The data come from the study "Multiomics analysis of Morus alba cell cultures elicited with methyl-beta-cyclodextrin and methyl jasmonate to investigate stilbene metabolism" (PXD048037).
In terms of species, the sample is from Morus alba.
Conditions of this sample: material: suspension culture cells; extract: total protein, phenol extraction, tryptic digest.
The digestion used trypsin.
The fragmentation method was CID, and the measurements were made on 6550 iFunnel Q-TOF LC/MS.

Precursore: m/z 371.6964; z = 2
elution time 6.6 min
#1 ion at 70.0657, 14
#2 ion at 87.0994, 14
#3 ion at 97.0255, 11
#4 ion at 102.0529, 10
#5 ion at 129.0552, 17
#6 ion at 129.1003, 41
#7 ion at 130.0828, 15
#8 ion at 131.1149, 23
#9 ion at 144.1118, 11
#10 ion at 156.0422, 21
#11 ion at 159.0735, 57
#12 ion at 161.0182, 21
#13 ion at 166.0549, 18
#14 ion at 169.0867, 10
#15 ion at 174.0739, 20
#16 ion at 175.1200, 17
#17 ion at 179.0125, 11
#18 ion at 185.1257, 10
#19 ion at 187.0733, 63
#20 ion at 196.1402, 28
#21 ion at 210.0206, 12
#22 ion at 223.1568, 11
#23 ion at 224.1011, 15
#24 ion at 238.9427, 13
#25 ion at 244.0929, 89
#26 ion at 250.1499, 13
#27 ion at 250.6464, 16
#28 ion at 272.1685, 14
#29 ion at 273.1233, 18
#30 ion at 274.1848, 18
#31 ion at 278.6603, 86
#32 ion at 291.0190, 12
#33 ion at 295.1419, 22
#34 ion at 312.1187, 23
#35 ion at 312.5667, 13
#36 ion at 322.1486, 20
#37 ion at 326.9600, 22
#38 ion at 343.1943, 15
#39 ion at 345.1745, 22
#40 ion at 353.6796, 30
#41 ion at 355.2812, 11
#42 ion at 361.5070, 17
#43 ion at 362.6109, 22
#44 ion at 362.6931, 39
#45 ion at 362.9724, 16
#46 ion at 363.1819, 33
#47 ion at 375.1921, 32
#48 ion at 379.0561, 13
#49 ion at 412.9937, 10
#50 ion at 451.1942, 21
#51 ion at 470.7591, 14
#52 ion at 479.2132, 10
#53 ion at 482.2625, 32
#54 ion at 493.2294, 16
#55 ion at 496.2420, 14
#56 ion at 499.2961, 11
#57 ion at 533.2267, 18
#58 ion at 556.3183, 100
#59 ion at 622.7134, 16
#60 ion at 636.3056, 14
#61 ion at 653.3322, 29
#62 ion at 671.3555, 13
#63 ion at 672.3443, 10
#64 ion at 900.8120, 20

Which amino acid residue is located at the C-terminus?
Arginine [R].

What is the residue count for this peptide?
7 residues.

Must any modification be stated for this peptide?
Negative.

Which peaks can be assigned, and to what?
y1: 175.12
y2: 274.18
y4: 499.30
y4^2+: 250.15
y5: 556.32
y5^2+: 278.66
y6: 671.36
b2: 187.07
b3: 244.09
y6-18: 653.33
b5-18: 451.19
a2: 159.07
prec-18^2+: 362.69
prec-17^2+: 363.18
imm P: 70.07

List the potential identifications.
ADGPQVR
P(correct): 85%
Other contenders: -

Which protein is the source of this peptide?
Single-stranded DNA binding protein Ssb-like OB fold domain-containing protein (L484_027775, W9RCR1, Morus notabilis), residues 44 to 50.